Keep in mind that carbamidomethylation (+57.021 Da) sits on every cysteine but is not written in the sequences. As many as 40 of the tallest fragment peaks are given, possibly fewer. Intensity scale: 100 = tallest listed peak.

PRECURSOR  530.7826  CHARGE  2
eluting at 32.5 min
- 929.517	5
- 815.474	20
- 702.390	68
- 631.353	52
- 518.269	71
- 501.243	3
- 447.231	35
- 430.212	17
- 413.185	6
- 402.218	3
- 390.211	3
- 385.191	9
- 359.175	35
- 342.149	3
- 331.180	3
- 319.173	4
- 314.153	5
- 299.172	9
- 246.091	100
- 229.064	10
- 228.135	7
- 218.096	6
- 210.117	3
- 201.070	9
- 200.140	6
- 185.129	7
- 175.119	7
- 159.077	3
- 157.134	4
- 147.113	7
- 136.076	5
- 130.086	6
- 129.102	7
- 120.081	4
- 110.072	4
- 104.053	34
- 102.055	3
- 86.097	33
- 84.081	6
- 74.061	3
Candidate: MNIAIAGASGR
Confidence: 0.99
Precursor mass error: +1.1 ppm | Share of listed intensity explained: 89% | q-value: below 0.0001 | Protein: 4-hydroxy-tetrahydrodipicolinate reductase (dapB, Q0K705) | Species: Cupriavidus necator | Observed mass: 1059.551 Da | Residues whose order the peaks leave open: S9-G10
Assigned peaks: {"imm(L/I)": 86.097, "imm(M)": 104.053, "int IA-28": 157.134, "int AS": 159.077, "y1": 175.119, "int IA": 185.129, "int NI-28": 200.140, "a2": 218.096, "int NI": 228.135, "b2-17": 229.064, "b2": 246.091, "int NIA": 299.172, "y3": 319.173, "a3": 331.180, "b3-17": 342.149, "b3": 359.175, "y4": 390.211, "a4": 402.218, "b4-17": 413.185, "b4": 430.212, "y5": 447.231, "y6-17": 501.243, "y6": 518.269, "y7": 631.353, "y8": 702.390, "y9": 815.474, "y10": 929.517}

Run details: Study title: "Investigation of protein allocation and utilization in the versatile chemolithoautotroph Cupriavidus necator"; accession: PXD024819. Origin (species): Cupriavidus necator H16. Sample details: strain: H16 (DSM 428); genome: GCA_000009285.2; material: whole cells; setting: chemostat steady state; medium: minimal medium, ammonium limitation (fructose carbon source); dilution rate: 0.25 per hour. For digestion, trypsin was used. Fragment spectra were generated by HCD and measured on Q Exactive HF.